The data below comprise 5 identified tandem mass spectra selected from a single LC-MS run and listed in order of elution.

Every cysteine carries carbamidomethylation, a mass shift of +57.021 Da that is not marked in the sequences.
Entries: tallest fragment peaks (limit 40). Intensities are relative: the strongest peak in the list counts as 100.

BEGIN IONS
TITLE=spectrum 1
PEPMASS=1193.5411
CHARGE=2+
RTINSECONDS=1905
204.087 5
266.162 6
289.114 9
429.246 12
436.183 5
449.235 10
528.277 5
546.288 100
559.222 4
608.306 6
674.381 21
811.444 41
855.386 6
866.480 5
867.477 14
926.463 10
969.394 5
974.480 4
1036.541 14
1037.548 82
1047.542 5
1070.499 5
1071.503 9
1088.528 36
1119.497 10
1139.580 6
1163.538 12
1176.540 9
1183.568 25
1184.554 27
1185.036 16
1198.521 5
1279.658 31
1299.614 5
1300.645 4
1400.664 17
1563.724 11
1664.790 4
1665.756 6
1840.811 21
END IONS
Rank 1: SSNFGTQTYTCNVDHKPSNTK [0.99]
Organism: Homo sapiens
Fragment matches: 266.162 HK internal | 289.114 b3 | 436.183 b4 | 449.235 y4 | 528.277 y5-H2O | 546.288 y5 | 674.381 y6 | 811.444 y7 | 926.463 y8 | 969.394 b9-NH3 | 1139.580 y10 | 1185.036 precursor-NH3^2 | 1299.614 y11 | 1400.664 y12 | 1563.724 y13 | 1840.811 b16

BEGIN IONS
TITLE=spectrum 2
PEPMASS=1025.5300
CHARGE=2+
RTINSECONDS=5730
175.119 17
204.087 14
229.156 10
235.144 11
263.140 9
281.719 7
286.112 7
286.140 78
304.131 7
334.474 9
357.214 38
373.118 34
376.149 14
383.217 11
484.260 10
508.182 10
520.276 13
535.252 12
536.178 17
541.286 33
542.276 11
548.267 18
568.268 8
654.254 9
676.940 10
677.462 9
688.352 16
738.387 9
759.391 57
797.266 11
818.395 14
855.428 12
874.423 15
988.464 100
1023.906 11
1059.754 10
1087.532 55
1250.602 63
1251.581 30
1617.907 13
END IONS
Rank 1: SLSKLGDVYVNDAFGTAHR [0.90]
Fragment matches: 175.119 y1 | 235.144 VY-CO internal | 263.140 VY internal | 286.140 LGD internal | 383.217 y3 | 484.260 y4 | 535.252 y10-H2O^2 | 541.286 y5 | 688.352 y6 | 759.391 y7 | 874.423 y8 | 988.464 y9 | 1087.532 y10 | 1250.602 y11

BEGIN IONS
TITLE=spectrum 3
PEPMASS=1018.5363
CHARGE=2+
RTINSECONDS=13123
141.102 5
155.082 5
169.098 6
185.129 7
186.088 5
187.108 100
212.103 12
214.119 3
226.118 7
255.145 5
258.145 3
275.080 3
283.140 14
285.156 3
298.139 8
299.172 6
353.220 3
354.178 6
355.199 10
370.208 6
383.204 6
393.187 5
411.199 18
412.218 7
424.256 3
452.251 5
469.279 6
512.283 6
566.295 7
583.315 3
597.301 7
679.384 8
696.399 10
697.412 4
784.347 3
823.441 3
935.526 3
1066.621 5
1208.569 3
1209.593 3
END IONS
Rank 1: ALANVNIGSLICNVGAGGPAPA [0.99]
Organism: Homo sapiens
Fragment matches: 155.082 GP internal | 169.098 y2-H2O | 185.129 b2 | 186.088 AN internal | 187.108 y2 | 212.103 GGP internal | 214.119 NV internal | 226.118 GPA internal | 258.145 y3 | 275.080 CN internal | 283.140 AGGP internal | 285.156 ANV internal | 299.172 LAN internal | 355.199 y4 | 370.208 b4 | 412.218 y5 | 452.251 b5-NH3 | 469.279 b5 | 566.295 b6-NH3 | 583.315 b6 | 597.301 y8 | 679.384 b7-NH3 | 696.399 b7 | 823.441 b9-NH3 | 935.526 b10-H2O | 1066.621 b11

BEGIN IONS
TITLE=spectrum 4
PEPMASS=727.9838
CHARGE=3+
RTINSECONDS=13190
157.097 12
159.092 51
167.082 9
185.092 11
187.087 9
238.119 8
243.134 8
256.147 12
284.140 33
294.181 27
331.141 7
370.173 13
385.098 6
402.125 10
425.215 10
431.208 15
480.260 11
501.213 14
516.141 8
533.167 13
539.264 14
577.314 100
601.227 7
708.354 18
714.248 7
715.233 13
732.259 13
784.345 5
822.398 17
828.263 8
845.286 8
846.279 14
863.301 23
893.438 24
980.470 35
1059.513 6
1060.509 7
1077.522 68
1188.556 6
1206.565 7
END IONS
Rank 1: SGWN(deam)GDNMLEPSANMPWFK [0.90]; or SGWNGDN(deam)MLEPSANMPWFK [0.10]
The fragments leave the site open.
Fragment matches for the first candidate: 157.097 PS-CO internal | 159.092 imm. W | 167.082 PS-H2O internal | 185.092 PS internal | 243.134 LE internal | 256.147 PW-CO internal | 284.140 PW internal | 294.181 y2 | 331.141 b3 | 370.173 PSAN internal | 402.125 N(deam)GDN internal | 431.208 PWF internal | 480.260 y3 | 501.213 PSANM internal | 539.264 y9^2 | 577.314 y4 | 708.354 y5 | 714.248 b7-H2O | 715.233 b7-NH3 | 732.259 b7 | 822.398 y6 | 845.286 b8-H2O | 846.279 b8-NH3 | 863.301 b8 | 893.438 y7 | 980.470 y8 | 1059.513 y9-H2O | 1060.509 y9-H2O 13C | 1077.522 y9 | 1188.556 y10-H2O | 1206.565 y10

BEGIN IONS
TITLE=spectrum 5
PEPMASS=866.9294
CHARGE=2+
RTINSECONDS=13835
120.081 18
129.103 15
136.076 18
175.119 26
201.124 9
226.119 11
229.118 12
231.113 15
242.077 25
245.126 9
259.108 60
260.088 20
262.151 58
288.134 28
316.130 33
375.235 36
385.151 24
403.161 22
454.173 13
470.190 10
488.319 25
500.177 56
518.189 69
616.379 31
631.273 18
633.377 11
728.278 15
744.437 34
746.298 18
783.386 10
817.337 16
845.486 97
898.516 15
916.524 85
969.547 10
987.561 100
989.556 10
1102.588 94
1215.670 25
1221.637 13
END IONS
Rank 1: (pyro)-QFGSDLDAATQQLLSR [0.99]
Organism: Homo sapiens
Fragment matches: 120.081 imm. F | 175.119 y1 | 201.124 LS internal | 229.118 DL internal | 231.113 a2 | 242.077 GSD-H2O internal | 245.126 y2-NH3 | 259.108 b2 | 260.088 GSD internal | 262.151 y2 | 288.134 a3 | 316.130 b3 | 375.235 y3 | 385.151 b4-H2O | 403.161 b4 | 488.319 y4 | 500.177 b5-H2O | 518.189 b5 | 616.379 y5 | 631.273 b6 | 744.437 y6 | 746.298 b7 | 817.337 b8 | 845.486 y7 | 898.516 y8-H2O | 916.524 y8 | 969.547 y9-H2O | 987.561 y9 | 1102.588 y10 | 1215.670 y11

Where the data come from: Taxon: Homo sapiens. The sample: material: colon mucosa biopsy (sigmoid); clinical group: ulcerative colitis (non-inflamed tissue); method: nanoLC C18, Q Exactive Plus, positive DDA, label-free. Fragmentation: HCD.